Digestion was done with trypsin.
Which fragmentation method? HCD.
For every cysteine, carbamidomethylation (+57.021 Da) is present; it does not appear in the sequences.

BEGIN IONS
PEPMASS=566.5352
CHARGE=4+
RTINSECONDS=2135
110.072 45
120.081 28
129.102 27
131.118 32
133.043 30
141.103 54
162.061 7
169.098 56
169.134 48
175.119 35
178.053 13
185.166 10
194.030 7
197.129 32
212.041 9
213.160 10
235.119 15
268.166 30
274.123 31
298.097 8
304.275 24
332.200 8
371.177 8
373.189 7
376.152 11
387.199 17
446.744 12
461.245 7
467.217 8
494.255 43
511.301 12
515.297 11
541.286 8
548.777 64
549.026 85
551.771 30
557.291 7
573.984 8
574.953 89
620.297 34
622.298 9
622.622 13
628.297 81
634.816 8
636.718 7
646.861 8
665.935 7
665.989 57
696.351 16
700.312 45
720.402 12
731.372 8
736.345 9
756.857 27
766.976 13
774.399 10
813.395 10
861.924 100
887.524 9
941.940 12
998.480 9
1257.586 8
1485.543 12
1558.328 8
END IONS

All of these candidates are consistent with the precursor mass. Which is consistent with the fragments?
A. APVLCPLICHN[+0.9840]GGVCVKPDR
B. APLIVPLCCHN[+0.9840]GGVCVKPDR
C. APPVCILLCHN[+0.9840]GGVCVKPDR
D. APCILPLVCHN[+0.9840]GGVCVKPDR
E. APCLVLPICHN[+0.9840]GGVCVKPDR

Candidate A. Count the b and y ions that match: 21 for A, 11 for B, 13 for C, 11 for D and 15 for E.

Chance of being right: 99%
Labelled peaks:
mz,ion
110.072,imm. H
133.043,imm. C(cam)
141.103,a2
169.098,b2
169.134,internal-PV-CO
175.119,y1
185.166,internal-VL-CO
197.129,internal-PV
213.160,internal-VL
268.166,b3
274.123,internal-LC
298.097,internal-CH
371.177,internal-LCP
373.189,internal-VLC
387.199,y3
467.217,y12 3+
494.255,y9 2+
515.297,y4
541.286,b5
548.777,y19 4+
549.026,y19 4+ M+1
551.771,y10 2+
574.953,y15 3+
620.297,y11 2+
628.297,y16 3+
665.989,y17 3+
700.312,y12 2+
731.372,y19 3+
736.345,internal-PLICHN[+0.9840]
756.857,y13 2+
774.399,y6
813.395,y14 2+
861.924,y15 2+
941.940,y16 2+
998.480,y17 2+